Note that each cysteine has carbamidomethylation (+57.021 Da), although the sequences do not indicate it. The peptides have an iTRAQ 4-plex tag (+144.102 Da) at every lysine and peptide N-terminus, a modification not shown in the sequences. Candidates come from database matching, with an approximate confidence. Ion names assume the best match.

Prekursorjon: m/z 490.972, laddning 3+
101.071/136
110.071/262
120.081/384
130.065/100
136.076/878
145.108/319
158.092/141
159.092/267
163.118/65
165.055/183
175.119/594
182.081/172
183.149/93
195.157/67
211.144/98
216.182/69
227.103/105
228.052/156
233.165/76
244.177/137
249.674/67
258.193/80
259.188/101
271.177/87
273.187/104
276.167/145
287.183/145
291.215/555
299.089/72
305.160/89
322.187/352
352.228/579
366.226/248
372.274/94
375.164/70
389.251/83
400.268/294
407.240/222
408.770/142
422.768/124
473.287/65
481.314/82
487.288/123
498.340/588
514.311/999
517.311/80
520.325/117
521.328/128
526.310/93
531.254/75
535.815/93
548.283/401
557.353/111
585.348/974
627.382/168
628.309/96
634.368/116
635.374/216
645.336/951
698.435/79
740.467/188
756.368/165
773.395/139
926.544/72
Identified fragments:
m/z 175.119: y1 +R
m/z 498.340: y4 +PLL
m/z 249.674: y4^2
m/z 627.382: y5 +E
m/z 740.467: y6 +L
m/z 926.544: y7 +W
m/z 273.187: b2^2 +KQ
m/z 366.226: b3^2 +W
m/z 422.768: b4^2 +L
m/z 487.288: b5^2 +E
m/z 535.815: b6^2 +P
m/z 158.092: y1-NH3
m/z 271.177: y2-NH3
m/z 481.314: y4-NH3
m/z 101.071: imm(Q)
m/z 159.092: imm(W)
m/z 145.108: cleaved tag
Candidates, best first:
1) KQWLEPLLR (0.99)
Molecular formula: C64[13C]6H115N17[15N]2O15; Calculated monoisotopic mass: 1469.8962 Da

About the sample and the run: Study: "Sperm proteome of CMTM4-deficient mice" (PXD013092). Sample source (organism): Mus musculus. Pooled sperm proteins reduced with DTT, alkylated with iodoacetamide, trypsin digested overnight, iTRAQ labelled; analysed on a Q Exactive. Sample details: material: sperm; itraq mix: Cmtm4 knockout and wild type. Digested with trypsin. Source instrument: Q Exactive.